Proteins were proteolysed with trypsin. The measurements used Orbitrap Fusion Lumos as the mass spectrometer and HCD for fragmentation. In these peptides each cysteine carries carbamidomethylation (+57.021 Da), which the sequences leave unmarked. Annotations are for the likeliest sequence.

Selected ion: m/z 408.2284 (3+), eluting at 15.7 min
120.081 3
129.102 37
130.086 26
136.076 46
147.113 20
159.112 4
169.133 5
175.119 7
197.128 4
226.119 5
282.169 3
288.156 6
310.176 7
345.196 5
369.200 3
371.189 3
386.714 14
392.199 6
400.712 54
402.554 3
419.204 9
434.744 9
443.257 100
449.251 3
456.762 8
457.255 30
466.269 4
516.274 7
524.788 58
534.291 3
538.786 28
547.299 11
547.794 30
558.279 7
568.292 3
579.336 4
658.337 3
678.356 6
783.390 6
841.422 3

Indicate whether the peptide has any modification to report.
None.

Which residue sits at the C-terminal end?
Lysine, symbol K.

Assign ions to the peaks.
y1 (147.113), y2 (310.176), b3 (419.204), b4²⁺ (288.156), b6²⁺ (400.712), b7²⁺ (457.255), b8²⁺ (538.786), y1-H2O (129.102), y1-NH3 (130.086), y4-NH3 (534.291), b4-NH3 (558.279), b6-NH3 (783.390), b6-NH3²⁺ (392.199), parent-NH3³⁺ (402.554), internal PQ (226.119), imm. F (120.081), imm. Y (136.076)

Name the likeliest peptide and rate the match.
RFDRPQIYK, 99%